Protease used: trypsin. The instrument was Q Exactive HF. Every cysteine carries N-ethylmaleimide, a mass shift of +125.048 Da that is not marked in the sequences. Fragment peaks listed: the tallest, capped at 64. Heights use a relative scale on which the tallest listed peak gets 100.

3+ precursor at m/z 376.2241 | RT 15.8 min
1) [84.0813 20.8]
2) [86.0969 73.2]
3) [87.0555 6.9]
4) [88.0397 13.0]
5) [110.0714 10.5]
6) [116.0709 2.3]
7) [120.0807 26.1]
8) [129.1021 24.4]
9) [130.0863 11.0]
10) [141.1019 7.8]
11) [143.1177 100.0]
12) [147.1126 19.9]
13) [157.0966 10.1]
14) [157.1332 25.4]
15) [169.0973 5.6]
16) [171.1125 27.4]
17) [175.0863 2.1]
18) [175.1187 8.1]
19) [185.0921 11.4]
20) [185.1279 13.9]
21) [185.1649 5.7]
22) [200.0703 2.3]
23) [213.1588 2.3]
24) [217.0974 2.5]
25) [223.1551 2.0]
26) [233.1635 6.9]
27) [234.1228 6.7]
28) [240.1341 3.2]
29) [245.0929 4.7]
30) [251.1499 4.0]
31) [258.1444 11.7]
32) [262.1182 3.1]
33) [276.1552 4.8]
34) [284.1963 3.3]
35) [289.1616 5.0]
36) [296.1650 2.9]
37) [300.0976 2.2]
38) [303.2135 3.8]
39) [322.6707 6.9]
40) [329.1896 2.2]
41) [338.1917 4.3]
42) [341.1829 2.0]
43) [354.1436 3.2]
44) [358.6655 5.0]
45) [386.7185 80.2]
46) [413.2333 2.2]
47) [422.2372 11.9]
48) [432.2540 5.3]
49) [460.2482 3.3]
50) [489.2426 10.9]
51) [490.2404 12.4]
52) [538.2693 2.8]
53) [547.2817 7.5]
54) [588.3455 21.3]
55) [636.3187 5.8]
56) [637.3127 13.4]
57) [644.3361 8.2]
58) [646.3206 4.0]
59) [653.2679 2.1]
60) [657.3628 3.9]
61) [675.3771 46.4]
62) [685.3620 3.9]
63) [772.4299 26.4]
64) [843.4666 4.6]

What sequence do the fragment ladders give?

The neutral mass of the precursor (m/z 376.2241, 3+) is 1125.650 Da.

y ladder, starting at 19.018 for water plus a proton, read from the C-terminus:
y1 147.1126: +128.0948 = K
y2 303.2135: +156.1009 = R
y3 432.2540: +129.0405 = E
y? 588.3455: +156.0915 = a gap, perhaps R, or G + V
y? 675.3771: +87.0316 = S
y? 772.4299: +97.0528 = P
y? 843.4666: +71.0367 = A
Last y -> MH+ (whole peptide): 283.19 = a gap of unknown composition

Beginning at a proton (1.007), read the b ions from the N-terminus:
b2 171.1125: +170.1052 = a gap, perhaps A + V, or G + L/I
b3 284.1963: +113.0838 = L/I

The steps fix [gap 170.1052]LAPS[gap 156.0915]ERK, where a mass stands for residues that they leave open. Leu and Ile weigh the same, so both are written L.

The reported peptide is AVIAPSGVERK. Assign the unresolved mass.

Gap 170.1052 -> AV (170.106)
Gap 156.0915 -> GV (156.090)
Whole peptide: calculated 1125.651 Da, measured 1125.650.

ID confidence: 99%
Ion assignments: 143.1177 -> a2, 386.7185 -> y7^2+, 86.0969 -> imm(L/I), 675.3771 -> y6, 171.1125 -> b2, 772.4299 -> y7, 157.1332 -> int(IA-CO), 129.1021 -> y1-H2O, 588.3455 -> y5, 84.0813 -> imm(K-NH3), 147.1126 -> y1, 185.1279 -> int(IA), 422.2372 -> y8^2+, 185.0921 -> int(PS), 130.0863 -> y1-NH3, 157.0966 -> int(GV), 141.1019 -> int(AP-CO), 185.1649 -> int(VI-CO), 169.0973 -> int(AP), 432.2540 -> y3, 843.4666 -> y8, 338.1917 -> y6^2+, 657.3628 -> y6-H2O, 303.2135 -> y2, 284.1963 -> b3, 213.1588 -> int(VI), 329.1896 -> y6-H2O^2+, 413.2333 -> y8-H2O^2+, 341.1829 -> int(PSGV)